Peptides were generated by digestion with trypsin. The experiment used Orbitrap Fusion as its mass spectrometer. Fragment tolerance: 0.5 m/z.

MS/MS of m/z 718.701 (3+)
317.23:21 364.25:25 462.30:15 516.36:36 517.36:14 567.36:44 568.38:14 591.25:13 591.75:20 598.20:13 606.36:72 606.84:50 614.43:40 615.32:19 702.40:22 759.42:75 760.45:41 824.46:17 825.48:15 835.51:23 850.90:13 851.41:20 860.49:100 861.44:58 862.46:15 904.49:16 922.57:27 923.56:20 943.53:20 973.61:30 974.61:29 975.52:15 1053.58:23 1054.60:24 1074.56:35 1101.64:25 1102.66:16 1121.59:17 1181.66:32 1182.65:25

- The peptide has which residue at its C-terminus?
  R, arginine.

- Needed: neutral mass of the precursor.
  2153.081 Da; that is (m/z − 1.00728) times 3.

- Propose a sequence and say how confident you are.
  AERPIPGNSMQITGGEPMLR
Match confidence: 0.99
Alternatives: -

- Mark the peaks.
  516.36 y4 | 517.36 y4 M+1 | 567.36 b5 | 568.38 b5 M+1 | 591.75 b11(2+) | 702.40 y6 | 759.42 y7 | 760.45 y7 M+1 | 835.51 b8 | 851.41 y16(2+) | 860.49 y8 | 861.44 y8 M+1 | 904.49 b9-H2O | 922.57 b9 | 923.56 b9 M+1 | 973.61 y9 | 1053.58 b10 | 1101.64 y10 | 1102.66 y10 M+1 | 1181.66 b11 | 1182.65 b11 M+1

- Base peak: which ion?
  Identity of m/z 860.49: y8 - the last 8 residues (TGGEPMLR), charge 1+.

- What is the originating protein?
  Radical SAM domain protein (Nmar_0115, A9A154), residues 160 to 179.

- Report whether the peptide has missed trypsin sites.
  Missed sites: 0.

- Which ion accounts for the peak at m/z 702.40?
  mz=702.40; ion=y6; description=the last 6 residues (GEPMLR), charge 1+